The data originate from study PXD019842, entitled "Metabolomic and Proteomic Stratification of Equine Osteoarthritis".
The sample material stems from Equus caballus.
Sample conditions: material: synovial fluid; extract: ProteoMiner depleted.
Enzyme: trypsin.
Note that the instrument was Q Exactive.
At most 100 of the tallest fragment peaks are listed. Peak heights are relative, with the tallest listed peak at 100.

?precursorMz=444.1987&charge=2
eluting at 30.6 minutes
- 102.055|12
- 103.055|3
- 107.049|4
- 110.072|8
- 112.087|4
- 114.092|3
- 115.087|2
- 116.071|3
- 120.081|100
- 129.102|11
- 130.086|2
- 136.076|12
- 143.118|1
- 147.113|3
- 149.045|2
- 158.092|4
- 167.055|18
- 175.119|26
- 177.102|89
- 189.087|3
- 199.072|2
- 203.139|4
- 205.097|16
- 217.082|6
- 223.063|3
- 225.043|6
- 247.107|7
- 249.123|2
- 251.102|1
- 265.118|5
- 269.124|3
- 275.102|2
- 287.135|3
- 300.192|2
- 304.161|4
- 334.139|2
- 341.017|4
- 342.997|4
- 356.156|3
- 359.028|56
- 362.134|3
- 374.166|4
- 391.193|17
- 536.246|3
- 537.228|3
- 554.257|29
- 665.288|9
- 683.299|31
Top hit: GFEYSER 99%
PTMs: none | Chemical formula: C39H54N10O14 | Monoisotopic mass: 886.3821 Da | Error: +0.8 ppm | Backbone bonds with an ion: 5 of 6 | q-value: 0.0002 | Taxon: Equus caballus | Measured neutral mass: 886.383 Da | Stretches of unproven order: G1-F2
Peaks accounted for:
120.081: imm(F)
177.102: a2
683.299: y5
554.257: y4
175.119: y1
391.193: y3
205.097: b2
136.076: imm(Y)
102.055: imm(E)
665.288: y5-18
217.082: internal SE
374.166: y3-17
304.161: y2
158.092: y1-17
112.087: imm(R-17)
537.228: y4-17
287.135: y2-17
189.087: internal SE-28
536.246: y4-18
334.139: b3
199.072: internal SE-18
251.102: internal YS